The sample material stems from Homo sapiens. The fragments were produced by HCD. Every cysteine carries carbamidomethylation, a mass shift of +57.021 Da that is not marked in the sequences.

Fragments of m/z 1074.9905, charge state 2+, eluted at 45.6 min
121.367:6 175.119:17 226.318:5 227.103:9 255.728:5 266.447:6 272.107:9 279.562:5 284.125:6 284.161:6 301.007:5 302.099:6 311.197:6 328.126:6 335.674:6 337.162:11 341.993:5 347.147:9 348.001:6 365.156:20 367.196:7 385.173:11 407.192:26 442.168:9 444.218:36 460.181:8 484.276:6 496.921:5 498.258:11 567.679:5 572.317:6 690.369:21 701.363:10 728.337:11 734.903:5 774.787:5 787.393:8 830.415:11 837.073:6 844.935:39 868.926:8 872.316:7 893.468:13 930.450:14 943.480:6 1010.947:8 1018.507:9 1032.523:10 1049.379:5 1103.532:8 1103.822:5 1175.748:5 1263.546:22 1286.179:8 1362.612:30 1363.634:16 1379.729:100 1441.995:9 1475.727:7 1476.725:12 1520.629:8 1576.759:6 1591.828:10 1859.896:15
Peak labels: 175.119 y1 | 444.218 y4 | 572.317 y5 | 701.363 y6 | 830.415 y7 | 943.480 y8 | 1103.532 y9 | 1263.546 y10 | 1362.612 y11 | 1475.727 y12 | 1576.759 y13 | 1859.896 y16 | 930.450 y16^2 | 272.107 b3-H2O | 284.125 int PEG | 385.173 int PEGT | 498.258 int PEGTI | 1476.725 y12 isotope
Peptide call: GTMPEGTIVCCLEEKPGDR
Confidence: 99%
Error: +0.7 ppm
Matched intensity: 32%
Cleavages seen: 12 of 18
From protein: Large ribosomal subunit protein uL2 (RPL8, P62917)
Position in protein: 105-123
Neutral mass: 2147.966 Da
Order not shown by the fragments: G1-M3, P4-G6, P16-D18